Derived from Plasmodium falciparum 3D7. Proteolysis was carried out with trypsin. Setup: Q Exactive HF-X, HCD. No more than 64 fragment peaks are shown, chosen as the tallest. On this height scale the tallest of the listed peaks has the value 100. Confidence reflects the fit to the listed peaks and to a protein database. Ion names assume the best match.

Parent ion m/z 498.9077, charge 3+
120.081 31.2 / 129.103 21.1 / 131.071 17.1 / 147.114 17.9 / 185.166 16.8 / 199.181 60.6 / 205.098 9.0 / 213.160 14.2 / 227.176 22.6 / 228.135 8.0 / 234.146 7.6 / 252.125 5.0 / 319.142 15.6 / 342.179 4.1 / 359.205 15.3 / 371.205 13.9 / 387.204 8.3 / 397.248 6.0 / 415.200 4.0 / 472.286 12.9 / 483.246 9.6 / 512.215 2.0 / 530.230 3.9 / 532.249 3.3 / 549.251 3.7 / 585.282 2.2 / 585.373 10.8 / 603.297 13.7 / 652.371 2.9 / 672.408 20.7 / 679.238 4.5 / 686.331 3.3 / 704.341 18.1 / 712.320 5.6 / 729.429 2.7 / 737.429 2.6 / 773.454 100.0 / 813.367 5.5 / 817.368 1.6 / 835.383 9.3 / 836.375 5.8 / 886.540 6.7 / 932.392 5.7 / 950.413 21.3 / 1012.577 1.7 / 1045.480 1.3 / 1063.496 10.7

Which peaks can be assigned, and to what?
mz,ion
147.11,y1+
234.15,y2+
371.21,y3+
603.30,y5+
704.34,y6+
835.38,y7+
950.41,y8+
1063.50,y9+
532.25,y9++
228.14,b2+
129.10,y1-H2O+
585.28,y5-H2O+
686.33,y6-H2O+
817.37,y7-H2O+
932.39,y8-H2O+
1045.48,y9-H2O+
415.20,b4-NH3+
319.14,internal NGF
120.08,Imm-F

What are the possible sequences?
1. INGFLDMTMTHSK, 99%